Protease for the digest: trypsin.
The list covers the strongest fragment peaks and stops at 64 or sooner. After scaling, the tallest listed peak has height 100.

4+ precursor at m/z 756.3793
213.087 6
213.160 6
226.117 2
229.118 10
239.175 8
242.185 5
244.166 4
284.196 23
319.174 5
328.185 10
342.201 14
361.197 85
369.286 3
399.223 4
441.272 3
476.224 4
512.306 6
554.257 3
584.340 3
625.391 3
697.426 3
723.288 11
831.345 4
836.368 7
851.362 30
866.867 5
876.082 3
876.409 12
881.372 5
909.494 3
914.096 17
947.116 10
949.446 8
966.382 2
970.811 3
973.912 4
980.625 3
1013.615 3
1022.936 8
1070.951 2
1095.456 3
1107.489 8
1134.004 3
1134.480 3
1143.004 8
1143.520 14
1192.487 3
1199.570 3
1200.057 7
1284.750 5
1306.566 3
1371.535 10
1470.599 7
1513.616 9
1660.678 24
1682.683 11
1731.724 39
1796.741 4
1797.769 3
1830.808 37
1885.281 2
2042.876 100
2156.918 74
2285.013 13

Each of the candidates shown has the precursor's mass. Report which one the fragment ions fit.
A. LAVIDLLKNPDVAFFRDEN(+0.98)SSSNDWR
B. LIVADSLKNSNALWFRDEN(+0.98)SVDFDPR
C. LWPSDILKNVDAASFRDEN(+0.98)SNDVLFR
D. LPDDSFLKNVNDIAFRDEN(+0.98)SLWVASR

Answer: A
Matches (b and y ions) = 18 for A, 2 for B, 1 for C and 0 for D.

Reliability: 0.95
Ion assignments: 361.197 [y2 +WR]; 476.224 [y3 +D]; 851.362 [y7]; 966.382 [y8 +N(+0.98)]; 1513.616 [y12]; 1660.678 [y13 +F]; 1731.724 [y14 +A]; 1830.808 [y15 +V]; 2042.876 [y17 +PD]; 2156.918 [y18 +N]; 2285.013 [y19 +K]; 1143.004 [y19++]; 1199.570 [y20++ +L]; 876.082 [y22+++ +DL]; 284.196 [b3 +LAV]; 512.306 [b5 +ID]; 625.391 [b6 +L]; 980.625 [b9 +LKN]; 1134.004 [y19-H2O++]; 1134.480 [y19-NH3++]; 213.087 [internal-PD]; 213.160 [internal-VI]; 229.118 [internal-ID]; 242.185 [internal-LK]; 328.185 [internal-VID]; 342.201 [internal-IDL]; 399.223 [internal-AVID]; 441.272 [internal-VIDL]